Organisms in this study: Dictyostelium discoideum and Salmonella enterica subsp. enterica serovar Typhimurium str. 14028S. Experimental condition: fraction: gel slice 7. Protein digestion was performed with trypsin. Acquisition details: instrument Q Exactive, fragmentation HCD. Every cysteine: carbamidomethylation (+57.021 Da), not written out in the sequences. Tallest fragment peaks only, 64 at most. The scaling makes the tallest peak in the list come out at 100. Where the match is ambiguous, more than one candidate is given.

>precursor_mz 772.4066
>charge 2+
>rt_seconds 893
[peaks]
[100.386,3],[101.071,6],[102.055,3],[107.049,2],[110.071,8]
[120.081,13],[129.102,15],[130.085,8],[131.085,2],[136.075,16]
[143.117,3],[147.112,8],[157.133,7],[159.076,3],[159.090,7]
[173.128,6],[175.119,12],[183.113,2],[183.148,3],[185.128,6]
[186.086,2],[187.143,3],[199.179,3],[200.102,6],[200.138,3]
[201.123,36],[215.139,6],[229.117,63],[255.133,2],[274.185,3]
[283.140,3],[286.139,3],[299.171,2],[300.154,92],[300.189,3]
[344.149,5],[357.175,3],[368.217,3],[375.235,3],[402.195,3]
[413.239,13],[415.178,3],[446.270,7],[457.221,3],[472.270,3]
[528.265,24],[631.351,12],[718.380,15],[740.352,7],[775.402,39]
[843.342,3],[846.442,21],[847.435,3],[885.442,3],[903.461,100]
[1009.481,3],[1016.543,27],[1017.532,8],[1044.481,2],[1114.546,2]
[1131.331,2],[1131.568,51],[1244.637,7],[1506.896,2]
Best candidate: DLAIDIGAGSGQATVR
Est. probability: 0.99
Other candidates: none
Molecular formula: C64H110N20O24
Monoisotopic mass: 1542.8002 Da
Precursor error: -1.0 ppm
Share of listed intensity explained: 76%
Backbone bonds with an ion: 13 of 15
Source protein: Putative methyltransferase DDB_G0268948 (DDB_G0268948, Q55EX9)
Species: Dictyostelium discoideum
Residues whose order the peaks leave open: D1-L2, G11-Q12
Assignments: 903.461 (y10), 300.154 (b3), 229.117 (b2), 1131.568 (y12), 775.402 (y8), 201.123 (a2), 1016.543 (y11), 528.265 (b5), 846.442 (y9), 718.380 (y7), 413.239 (b4), 631.351 (y6), 175.119 (y1), 1244.637 (y13), 157.133 (internal-LA-CO), 446.270 (y4), 200.102 (internal-QA), 101.071 (imm(Q)), 185.128 (internal-LA), 375.235 (y3), 357.175 (internal-DIGA), 885.442 (y10-H2O), 286.139 (internal-DIG), 274.185 (y2), 1114.546 (y12-NH3), 299.171 (internal-IGAG), 186.086 (internal-GQ)